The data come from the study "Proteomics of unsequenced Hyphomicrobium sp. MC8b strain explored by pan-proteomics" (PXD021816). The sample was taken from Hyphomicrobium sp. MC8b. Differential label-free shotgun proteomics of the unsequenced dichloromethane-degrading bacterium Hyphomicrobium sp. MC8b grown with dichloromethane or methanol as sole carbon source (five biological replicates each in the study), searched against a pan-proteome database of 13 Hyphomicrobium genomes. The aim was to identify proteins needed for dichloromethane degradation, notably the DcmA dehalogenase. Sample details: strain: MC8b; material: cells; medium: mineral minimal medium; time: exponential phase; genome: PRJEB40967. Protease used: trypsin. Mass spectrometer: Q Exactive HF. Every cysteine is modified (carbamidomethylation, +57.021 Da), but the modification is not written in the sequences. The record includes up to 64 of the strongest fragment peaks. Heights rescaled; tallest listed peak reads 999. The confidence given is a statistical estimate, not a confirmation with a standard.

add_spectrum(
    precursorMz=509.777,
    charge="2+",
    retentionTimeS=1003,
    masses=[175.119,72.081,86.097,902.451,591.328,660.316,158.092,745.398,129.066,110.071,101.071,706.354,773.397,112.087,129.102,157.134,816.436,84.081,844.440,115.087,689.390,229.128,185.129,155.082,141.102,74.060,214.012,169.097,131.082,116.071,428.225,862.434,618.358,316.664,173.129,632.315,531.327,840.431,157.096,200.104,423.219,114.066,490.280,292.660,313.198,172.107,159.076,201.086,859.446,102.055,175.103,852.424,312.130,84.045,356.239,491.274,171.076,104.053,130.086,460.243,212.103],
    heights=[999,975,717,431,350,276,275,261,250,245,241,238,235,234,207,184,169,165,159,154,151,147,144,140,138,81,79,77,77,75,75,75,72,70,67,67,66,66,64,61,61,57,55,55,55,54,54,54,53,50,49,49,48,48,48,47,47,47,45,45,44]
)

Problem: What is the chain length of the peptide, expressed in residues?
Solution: Length: 9 residues.

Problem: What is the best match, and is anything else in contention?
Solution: VGRDTMLAR
Est. probability: 0.99

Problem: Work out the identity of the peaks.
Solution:
- y1+, 175.119
- y4+, 490.280
- y5+, 591.328
- y6+, 706.354
- y8++, 460.243
- b2+, 157.096
- b3+, 313.198
- b4+, 428.225
- b6+, 660.316
- b7+, 773.397
- b8+, 844.440
- y1-NH3+, 158.092
- y2-NH3+, 229.128
- y7-NH3++, 423.219
- y8-NH3+, 902.451
- a2+, 129.102
- a6+, 632.315
- a7+, 745.398
- a8+, 816.436
- int LA-CO, 157.134
- int LA, 185.129
- imm V, 72.081
- imm T, 74.060
- imm L/I, 86.097
- imm M, 104.053
- imm R-NH3, 112.087

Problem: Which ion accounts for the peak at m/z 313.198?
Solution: For m/z 313.198, the assignment is b3+: the first 3 residues (VGR), charge 1+.

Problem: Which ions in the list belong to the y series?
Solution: y1, y4, y5, y6 and y8.

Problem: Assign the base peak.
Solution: The annotation at m/z 175.119 is y1+, which stands for the last residue (R), charge 1+.